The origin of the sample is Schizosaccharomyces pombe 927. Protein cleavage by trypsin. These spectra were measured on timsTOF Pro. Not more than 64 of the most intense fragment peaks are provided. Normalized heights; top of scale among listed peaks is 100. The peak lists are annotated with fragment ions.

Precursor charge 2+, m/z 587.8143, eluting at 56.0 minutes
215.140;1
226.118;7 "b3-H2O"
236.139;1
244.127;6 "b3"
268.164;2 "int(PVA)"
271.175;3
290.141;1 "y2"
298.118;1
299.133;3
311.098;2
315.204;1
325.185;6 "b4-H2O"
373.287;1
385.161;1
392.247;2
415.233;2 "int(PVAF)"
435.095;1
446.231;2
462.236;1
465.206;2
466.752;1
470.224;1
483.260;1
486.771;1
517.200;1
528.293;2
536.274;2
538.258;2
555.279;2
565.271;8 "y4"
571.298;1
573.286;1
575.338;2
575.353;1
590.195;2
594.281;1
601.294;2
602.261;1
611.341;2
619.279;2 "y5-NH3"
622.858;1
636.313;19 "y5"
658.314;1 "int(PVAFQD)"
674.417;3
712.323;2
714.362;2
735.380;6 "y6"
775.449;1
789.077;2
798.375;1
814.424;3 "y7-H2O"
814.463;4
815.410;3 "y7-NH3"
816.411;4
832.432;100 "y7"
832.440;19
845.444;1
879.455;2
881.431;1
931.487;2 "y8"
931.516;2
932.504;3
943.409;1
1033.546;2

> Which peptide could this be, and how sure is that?
AATVPVAFQDR
Est. probability: 0.99

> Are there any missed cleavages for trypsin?
No site was missed.

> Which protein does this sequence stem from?
T-complex protein 1 subunit delta (cct4, P50999), residues 4 to 14.

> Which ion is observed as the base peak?
m/z 832.432 is identified as y7, representing the last 7 residues (PVAFQDR), charge 1+.